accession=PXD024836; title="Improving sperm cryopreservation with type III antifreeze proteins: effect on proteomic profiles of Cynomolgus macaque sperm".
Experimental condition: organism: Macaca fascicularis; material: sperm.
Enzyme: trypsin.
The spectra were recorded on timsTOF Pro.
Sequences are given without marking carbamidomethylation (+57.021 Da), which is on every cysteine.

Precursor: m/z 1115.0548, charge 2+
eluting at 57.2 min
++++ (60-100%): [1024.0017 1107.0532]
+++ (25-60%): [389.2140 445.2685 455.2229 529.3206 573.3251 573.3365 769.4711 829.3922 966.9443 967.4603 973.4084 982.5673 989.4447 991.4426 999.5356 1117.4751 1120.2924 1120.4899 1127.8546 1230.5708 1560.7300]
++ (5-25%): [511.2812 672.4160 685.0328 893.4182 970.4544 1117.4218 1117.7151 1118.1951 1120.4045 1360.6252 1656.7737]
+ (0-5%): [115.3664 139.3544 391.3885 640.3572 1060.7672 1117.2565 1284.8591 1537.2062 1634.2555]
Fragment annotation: y8 = 989.4447, y9 +Q = 1117.4751, y10 +L = 1230.5708, y14 = 1656.7737, b4 = 445.2685, b5 +Q = 573.3365, b7 +PV = 769.4711, b9 +TE = 999.5356
Match: ALLFQPVTELQGQTDFEHR
Assignment confidence: 45%
Precursor neutral mass: 2228.095 Da